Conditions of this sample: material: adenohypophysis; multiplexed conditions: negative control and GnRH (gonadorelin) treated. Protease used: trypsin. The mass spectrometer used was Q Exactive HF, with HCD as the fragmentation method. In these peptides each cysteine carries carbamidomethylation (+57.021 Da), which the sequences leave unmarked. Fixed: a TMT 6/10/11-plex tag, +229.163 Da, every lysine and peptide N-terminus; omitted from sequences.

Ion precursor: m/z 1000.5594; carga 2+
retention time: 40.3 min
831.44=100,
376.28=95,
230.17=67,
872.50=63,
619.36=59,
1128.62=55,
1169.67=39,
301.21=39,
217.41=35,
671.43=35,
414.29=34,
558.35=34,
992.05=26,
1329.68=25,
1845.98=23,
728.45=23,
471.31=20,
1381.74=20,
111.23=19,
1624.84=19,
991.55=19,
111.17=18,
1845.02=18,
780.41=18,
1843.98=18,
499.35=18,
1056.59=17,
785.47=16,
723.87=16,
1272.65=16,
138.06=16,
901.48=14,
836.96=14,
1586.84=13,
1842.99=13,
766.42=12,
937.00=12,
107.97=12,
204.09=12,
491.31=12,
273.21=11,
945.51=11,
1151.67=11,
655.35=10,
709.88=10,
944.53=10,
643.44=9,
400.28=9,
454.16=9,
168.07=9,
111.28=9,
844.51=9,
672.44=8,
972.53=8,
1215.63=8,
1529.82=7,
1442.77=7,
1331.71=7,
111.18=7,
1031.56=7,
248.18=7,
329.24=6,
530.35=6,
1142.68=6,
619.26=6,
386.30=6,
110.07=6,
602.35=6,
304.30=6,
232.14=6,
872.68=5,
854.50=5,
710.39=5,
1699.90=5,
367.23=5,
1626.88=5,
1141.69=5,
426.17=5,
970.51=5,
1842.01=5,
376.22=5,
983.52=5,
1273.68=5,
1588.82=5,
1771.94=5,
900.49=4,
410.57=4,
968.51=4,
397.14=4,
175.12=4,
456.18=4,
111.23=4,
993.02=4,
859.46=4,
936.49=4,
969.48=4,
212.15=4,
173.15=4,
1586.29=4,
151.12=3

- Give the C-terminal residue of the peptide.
  K, lysine.

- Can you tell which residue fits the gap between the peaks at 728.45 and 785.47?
  It works out to 57.02, which fits glycine (G) (residue mass 57.02).

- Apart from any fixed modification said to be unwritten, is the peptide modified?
  No.

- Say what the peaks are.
  376.28 -> y(1)+, 491.31 -> y(2)+, 619.36 -> y(3)+, 831.44 -> y(5)+, 944.53 -> y(6)+, 1031.56 -> y(7)+, 1128.62 -> y(8)+, 1215.63 -> y(9)+, 1272.65 -> y(10)+, 1329.68 -> y(11)+, 1442.77 -> y(12)+, 1529.82 -> y(13)+, 1586.84 -> y(14)+, 1699.90 -> y(15)+, 301.21 -> b(1)+, 414.29 -> b(2)+, 471.31 -> b(3)+, 558.35 -> b(4)+, 671.43 -> b(5)+, 728.45 -> b(6)+, 785.47 -> b(7)+, 872.50 -> b(8)+, 1056.59 -> b(10)+, 1169.67 -> b(11)+, 1381.74 -> b(13)+, 1624.84 -> b(15)+, 602.35 -> y(3)-NH3+, 854.50 -> b(8)-H2O+, 1151.67 -> b(11)-H2O+, 273.21 -> a(1)+, 386.30 -> a(2)+, 530.35 -> a(4)+, 643.44 -> a(5)+, 844.51 -> a(8)+, 991.55 -> prec-H2O++, 992.05 -> prec-NH3++, 456.18 -> int(PDQD), 230.17 -> whole tag

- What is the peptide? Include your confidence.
  ALGSLGGSPSLPDQDK (prob. 0.99)

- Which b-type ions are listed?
  b1, b2, b3, b4, b5, b6, b7, b8, b10, b11, b13 and b15.